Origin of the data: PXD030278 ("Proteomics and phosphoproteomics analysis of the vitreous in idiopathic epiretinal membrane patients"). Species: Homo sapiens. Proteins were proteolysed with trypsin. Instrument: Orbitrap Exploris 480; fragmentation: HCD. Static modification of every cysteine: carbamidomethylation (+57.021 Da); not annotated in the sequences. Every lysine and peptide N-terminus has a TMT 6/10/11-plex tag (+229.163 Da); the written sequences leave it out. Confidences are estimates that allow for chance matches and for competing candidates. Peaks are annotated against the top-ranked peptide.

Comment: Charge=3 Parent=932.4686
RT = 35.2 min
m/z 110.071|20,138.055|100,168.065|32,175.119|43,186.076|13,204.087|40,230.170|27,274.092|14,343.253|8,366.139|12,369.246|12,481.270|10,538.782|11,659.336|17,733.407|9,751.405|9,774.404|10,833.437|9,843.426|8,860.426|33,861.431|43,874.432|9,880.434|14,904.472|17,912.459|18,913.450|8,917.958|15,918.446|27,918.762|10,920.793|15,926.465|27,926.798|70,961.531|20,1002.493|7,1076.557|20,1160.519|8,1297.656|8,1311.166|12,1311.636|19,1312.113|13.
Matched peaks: 110.071 is H immonium | 175.119 is y1 | 230.170 is intact tag | 343.253 is b1 | 481.270 is b6(2+) | 538.782 is b7(2+) | 860.426 is y15(2+) | 926.465 is parent-H2O(3+) | 926.798 is parent-NH3(3+) | 961.531 is b6 | 1076.557 is b7
Putative peptide: IYSRPDDSVSELWTHAQVVGER, carrying a sodium ion in place of a proton (+21.982 Da) at an undetermined site, tentative, 40%
Measured neutral mass: 2794.384 Da